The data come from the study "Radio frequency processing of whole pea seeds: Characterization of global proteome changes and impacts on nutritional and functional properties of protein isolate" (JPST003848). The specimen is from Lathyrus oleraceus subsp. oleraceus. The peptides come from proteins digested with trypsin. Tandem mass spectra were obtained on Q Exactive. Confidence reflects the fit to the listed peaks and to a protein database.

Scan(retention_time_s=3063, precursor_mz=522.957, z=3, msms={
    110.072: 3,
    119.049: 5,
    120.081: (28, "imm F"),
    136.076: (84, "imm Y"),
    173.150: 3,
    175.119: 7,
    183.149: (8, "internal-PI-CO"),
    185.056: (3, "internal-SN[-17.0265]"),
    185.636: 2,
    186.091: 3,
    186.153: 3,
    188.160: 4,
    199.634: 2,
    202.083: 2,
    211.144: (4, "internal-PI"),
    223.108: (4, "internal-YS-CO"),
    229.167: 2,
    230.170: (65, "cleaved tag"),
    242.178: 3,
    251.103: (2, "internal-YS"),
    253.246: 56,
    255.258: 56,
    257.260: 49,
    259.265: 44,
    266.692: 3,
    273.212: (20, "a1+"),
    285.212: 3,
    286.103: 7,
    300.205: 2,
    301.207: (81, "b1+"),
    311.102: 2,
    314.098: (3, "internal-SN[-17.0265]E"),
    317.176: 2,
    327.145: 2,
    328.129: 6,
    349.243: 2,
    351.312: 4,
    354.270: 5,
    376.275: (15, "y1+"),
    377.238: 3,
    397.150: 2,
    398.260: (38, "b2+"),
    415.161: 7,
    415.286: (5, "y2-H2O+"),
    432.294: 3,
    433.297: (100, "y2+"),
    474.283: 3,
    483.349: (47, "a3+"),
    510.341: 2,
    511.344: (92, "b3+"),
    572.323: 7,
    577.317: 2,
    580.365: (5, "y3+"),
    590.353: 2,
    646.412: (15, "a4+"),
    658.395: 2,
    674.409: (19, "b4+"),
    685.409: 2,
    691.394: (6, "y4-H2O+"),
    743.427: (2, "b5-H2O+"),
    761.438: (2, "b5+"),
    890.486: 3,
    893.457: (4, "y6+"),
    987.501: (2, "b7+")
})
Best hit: [+229.1629]-APIYSN[-17.0265]EFGK[+229.1629] - moderate, 75%
Observed mass: 1565.849 Da